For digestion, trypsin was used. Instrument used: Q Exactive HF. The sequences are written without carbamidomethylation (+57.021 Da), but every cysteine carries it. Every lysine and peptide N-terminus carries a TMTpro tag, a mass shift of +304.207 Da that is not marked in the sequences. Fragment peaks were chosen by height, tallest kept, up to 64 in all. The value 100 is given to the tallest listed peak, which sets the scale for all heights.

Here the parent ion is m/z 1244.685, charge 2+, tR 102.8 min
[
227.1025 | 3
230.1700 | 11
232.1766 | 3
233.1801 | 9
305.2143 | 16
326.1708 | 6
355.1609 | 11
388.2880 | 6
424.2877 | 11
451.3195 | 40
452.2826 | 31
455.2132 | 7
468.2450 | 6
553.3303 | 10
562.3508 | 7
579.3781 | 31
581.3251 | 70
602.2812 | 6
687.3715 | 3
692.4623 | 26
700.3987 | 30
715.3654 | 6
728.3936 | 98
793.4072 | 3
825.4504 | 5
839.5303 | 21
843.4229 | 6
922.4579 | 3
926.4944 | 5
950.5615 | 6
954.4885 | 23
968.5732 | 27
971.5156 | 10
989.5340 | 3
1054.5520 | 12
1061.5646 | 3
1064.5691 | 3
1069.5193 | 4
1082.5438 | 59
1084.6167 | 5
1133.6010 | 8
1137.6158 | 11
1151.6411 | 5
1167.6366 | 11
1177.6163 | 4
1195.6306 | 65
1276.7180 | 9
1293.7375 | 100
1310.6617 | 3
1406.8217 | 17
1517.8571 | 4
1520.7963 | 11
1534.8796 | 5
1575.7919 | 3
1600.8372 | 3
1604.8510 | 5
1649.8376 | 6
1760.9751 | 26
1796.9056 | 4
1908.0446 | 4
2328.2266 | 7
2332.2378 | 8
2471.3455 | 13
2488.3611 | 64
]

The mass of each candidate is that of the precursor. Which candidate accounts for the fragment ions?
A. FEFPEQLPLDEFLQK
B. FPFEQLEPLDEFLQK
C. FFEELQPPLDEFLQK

Answer: A (FEFPEQLPLDEFLQK).

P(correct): 99%
Assignments: 451.3195 y1; 579.3781 y2; 692.4623 y3; 839.5303 y4; 968.5732 y5; 1293.7375 y8; 1406.8217 y9; 1534.8796 y10; 1760.9751 y12; 1908.0446 y13; 452.2826 b1; 581.3251 b2; 728.3936 b3; 825.4504 b4; 954.4885 b5; 1082.5438 b6; 1195.6306 b7; 1520.7963 b10; 1649.8376 b11; 1796.9056 b12; 562.3508 y2-NH3; 950.5615 y5-H2O; 1276.7180 y8-NH3; 1517.8571 y10-NH3; 1177.6163 b7-H2O; 424.2877 a1; 553.3303 a2; 700.3987 a3; 926.4944 a5; 1054.5520 a6; 1167.6366 a7; 2488.3611 parent; 227.1025 internal PE; 326.1708 internal PLD; 355.1609 internal PEQ; 455.2132 internal PLDE; 468.2450 internal PEQL; 602.2812 internal PLDEF; 715.3654 internal PLDEFL; 305.2143 cleaved tag